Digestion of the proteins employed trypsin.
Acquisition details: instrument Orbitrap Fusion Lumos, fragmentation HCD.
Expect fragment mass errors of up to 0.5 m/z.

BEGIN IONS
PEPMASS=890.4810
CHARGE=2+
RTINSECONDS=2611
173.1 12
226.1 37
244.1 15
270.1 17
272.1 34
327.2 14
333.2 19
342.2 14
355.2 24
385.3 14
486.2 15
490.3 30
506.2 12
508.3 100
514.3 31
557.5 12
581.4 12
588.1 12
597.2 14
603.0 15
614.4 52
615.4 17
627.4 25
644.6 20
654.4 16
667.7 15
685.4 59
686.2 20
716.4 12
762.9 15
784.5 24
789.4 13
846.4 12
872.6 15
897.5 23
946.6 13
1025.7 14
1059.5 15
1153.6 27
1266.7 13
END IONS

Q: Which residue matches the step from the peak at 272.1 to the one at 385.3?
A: The spacing comes out at 113.2. That corresponds to leucine or isoleucine (L/I), residue mass 113.1.

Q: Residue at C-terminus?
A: Arginine, written R.

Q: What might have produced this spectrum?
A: [+43.0058]-EVIELQQLVAPEVNR 90%

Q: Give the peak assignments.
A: 173.1 = b1; 244.1 = a2; 272.1 = b2; 385.3 = b3; 514.3 = b4; 614.4 = y5; 615.4 = y5 M+1; 627.4 = b5; 685.4 = y6; 686.2 = y6 M+1; 784.5 = y7; 897.5 = y8; 1025.7 = y9; 1153.6 = y10; 1266.7 = y11

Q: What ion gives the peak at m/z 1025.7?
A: The ion y9 gives the peak at m/z 1025.7; it corresponds to the last 9 residues (QLVAPEVNR), charge 1+.